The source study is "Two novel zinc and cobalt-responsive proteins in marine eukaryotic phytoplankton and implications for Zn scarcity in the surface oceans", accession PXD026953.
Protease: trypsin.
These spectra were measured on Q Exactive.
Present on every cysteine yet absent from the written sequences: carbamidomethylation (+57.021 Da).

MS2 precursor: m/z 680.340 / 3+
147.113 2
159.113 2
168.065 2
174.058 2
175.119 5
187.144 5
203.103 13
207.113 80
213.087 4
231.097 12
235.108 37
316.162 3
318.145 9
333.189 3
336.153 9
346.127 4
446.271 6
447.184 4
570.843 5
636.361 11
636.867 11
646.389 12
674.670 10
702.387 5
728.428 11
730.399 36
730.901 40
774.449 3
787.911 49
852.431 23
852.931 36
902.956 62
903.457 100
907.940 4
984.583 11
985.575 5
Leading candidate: AYTEDGMMRPIQSLIGTR
Confidence in the match: 99%
Modifications: none
Matched intensity: 94%
Observed mass: 2037.998 Da
Order not fixed by the main ion series: A1-Y2, G6-M7, P10-I11, S13-L14, G16-T17
Assignments:
  175.119 y1
  333.189 y3
  446.271 y4
  646.389 y6
  774.449 y7
  984.583 y9
  570.843 y10^2+
  636.361 y11^2+
  730.399 y13^2+
  787.911 y14^2+
  852.431 y15^2+
  902.956 y16^2+
  235.108 b2
  336.153 b3
  316.162 y3-17
  318.145 b3-18
  447.184 b4-18
  207.113 a2
  674.670 precursor-17^3+
  203.103 internal TE-28
  213.087 internal TE-18
  231.097 internal TE
  346.127 internal TED
  636.867 y11^2+ M+1
  730.901 y13^2+ M+1
  852.931 y15^2+ M+1
  903.457 y16^2+ M+1